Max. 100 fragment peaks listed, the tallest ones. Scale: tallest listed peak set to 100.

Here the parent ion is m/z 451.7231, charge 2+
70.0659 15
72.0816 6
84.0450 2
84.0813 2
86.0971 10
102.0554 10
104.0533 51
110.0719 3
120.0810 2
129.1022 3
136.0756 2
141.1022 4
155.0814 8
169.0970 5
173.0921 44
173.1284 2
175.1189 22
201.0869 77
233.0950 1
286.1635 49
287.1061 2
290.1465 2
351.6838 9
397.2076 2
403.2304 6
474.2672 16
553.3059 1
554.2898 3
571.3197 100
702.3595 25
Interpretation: AEMPALDR
ID confidence: 0.99
Alternatives: none found
Intensity explained: 93%
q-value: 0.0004
Measured neutral mass: 901.432 Da
Residues the ladder does not order: A1-E2
Peak labels: 70.07 [imm P], 84.05 [imm E-H2O], 86.10 [imm L/I], 102.06 [imm E], 104.05 [imm M], 141.10 [int. PA-CO], 169.10 [int. PA], 173.09 [a2], 175.12 [y1], 201.09 [b2], 286.16 [y5^2], 290.15 [y2], 351.68 [y6^2], 397.21 [int. PALD], 403.23 [y3], 474.27 [y4], 553.31 [y5-H2O], 554.29 [y5-NH3], 571.32 [y5], 702.36 [y6]

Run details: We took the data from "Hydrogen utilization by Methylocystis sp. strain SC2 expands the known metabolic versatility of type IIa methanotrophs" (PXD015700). Derived from Methylocystis hydrogenophila. The sample: strain: SC2; material: cells. Peptides were produced with trypsin as the protease. MS used: Q Exactive.